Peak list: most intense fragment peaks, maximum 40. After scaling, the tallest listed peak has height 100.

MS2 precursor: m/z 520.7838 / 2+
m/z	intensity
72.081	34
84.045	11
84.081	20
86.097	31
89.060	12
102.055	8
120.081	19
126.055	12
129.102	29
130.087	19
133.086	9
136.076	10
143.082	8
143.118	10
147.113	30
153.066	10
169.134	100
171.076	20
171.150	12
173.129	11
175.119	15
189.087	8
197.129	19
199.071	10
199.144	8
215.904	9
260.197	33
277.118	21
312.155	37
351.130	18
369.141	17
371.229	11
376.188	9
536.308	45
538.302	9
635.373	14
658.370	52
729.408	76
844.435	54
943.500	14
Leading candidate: PVDAPLC(+57.02)LR
Estimated confidence: almost certain
Formula: C45H77N13O13S; Theoretical neutral mass: 1039.5485 Da; Precursor mass error: +4.4 ppm; Explained intensity: 48%; Bonds covered: 5 of 8; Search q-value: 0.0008; Protein: Fibromodulin (Fmod, P50608); Residues: 361-369; Neutral mass: 1039.553 Da; Termini: one end was not made by the enzyme; Order not fixed by the main ion series: P5-L8
Peak identities: immonium V 72.081, immonium L/I 86.097, a_2 169.134, y_1 175.119, b_2 197.129, b_3 312.155, y_5 658.370, y_6 729.408, y_7 844.435, y_8 943.500

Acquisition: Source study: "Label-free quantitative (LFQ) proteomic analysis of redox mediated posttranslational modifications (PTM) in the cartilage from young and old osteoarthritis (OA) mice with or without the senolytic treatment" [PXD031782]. Source organism: Mus musculus. The sample: strain: C57BL/6; material: knee joint cartilage; health: osteoarthritis (anterior cruciate ligament transection). The protease used was trypsin. The measurements were made on Q Exactive HF.